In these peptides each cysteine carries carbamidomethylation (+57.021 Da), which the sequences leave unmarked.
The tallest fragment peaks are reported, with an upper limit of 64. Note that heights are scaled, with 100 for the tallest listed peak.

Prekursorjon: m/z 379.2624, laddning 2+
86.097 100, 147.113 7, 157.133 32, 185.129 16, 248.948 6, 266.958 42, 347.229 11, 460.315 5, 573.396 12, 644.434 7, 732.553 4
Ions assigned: 147.11 is y1 +K, 347.23 is y3 +SL, 460.32 is y4 +L, 573.40 is y5 +I, 644.43 is y6 +A, 185.13 is b2 +LA, 157.13 is a2, 86.10 is imm. L/I
Top candidate: LAILSLK
Match probability: 80%
Next best: LALLSIK (20%)
Leucine and isoleucine cannot be told apart here.
Neutral mass: 756.510 Da

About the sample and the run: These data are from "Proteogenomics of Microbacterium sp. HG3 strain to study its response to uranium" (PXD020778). The sample was obtained from Microbacterium sp. Conditions of this sample: strain: HG3. Cleaved with trypsin. MS/MS acquired on Q Exactive HF.